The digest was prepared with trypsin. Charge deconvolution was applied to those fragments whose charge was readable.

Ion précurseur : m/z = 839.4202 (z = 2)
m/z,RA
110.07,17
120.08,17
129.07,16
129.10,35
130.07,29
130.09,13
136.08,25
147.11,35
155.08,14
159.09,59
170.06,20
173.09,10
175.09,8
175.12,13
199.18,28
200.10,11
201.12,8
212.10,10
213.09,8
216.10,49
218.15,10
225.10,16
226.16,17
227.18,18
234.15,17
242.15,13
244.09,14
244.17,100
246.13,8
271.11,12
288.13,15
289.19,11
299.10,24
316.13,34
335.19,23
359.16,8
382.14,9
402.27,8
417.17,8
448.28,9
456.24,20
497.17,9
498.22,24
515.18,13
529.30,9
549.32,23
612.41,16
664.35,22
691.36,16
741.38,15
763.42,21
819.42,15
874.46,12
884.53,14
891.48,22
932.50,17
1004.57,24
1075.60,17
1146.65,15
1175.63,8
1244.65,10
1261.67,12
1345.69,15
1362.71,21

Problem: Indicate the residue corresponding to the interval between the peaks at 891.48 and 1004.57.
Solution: A difference of 113.09 is observed; it matches leucine or isoleucine (L/I), residue mass 113.08.

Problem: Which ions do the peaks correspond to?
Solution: y1 +K = 147.11; y2 +S = 234.15; y3 +T = 335.19; y4 +L = 448.28; y5 +T = 549.32; y6 +D = 664.35; y7 +V = 763.42; y8 +Q = 891.48; y9 +L = 1004.57; y10 +A = 1075.60; y11 +A = 1146.65; y12 +D = 1261.67; y13 +T = 1362.71; b2 +WE = 316.13; b3 +T = 417.17; y1-H2O = 129.10; y1-NH3 = 130.09; y8-NH3 = 874.46; y10-H2O++ = 529.30; y12-NH3 = 1244.65; y13-NH3 = 1345.69; a2 = 288.13; TDAA internal = 359.16; LQVD internal = 456.24; W immonium = 159.09

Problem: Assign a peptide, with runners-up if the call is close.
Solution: WETDAALQVDTLTSK
ID confidence: secure, 99%

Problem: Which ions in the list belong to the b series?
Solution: b2 and b3.

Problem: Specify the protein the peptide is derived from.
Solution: Muscle-specific protein 300 kDa isoform X1 (LOC118265080, A0A9R0F4L3, Spodoptera frugiperda), residues 16524 to 16538; number of other genes with the same peptide: 2.